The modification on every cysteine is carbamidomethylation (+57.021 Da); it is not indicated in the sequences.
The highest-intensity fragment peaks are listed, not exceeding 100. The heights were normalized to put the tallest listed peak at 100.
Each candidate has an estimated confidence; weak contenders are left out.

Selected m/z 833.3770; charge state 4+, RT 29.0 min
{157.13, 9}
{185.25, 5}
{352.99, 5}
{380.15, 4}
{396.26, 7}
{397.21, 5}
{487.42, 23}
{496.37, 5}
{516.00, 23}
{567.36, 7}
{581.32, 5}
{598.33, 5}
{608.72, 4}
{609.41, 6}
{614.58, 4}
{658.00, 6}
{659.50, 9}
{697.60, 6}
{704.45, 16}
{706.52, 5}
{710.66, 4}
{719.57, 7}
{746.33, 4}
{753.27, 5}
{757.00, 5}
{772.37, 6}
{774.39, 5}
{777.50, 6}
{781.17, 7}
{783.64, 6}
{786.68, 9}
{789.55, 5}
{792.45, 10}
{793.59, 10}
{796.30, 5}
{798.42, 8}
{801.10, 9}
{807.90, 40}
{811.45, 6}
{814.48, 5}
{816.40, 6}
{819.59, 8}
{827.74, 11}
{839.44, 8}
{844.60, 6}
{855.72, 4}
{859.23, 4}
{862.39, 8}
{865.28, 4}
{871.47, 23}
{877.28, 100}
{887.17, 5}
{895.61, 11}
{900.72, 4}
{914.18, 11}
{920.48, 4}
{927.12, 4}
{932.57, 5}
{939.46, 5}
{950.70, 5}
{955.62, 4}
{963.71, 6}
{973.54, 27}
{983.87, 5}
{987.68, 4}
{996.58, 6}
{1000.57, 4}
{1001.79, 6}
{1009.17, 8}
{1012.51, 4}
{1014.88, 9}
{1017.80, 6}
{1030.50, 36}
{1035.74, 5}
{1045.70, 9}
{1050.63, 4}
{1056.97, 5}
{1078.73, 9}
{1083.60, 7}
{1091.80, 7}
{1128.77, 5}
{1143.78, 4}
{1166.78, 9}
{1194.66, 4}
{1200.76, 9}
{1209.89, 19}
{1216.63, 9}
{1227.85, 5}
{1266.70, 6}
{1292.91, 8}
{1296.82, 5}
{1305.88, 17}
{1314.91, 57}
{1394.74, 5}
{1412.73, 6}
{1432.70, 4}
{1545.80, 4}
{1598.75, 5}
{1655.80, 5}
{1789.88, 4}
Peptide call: none found
Observed mass: 3329.479 Da

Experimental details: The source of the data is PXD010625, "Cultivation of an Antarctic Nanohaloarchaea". Conditions of this sample: run type: fraction series; organism: Candidatus Nanohaloarchaeum antarcticus with Halorubrum lacusprofundi (enrichment co-culture); material: cells (whole cell protein extract); extract: SDS-PAGE gel slice, in-gel trypsin digest; fraction: gel slice 52-95 kDa. Enzyme used for proteolysis: trypsin. Source instrument: Orbitrap Fusion Lumos. Fragments were measured at unit resolution, so match them within 0.5 m/z.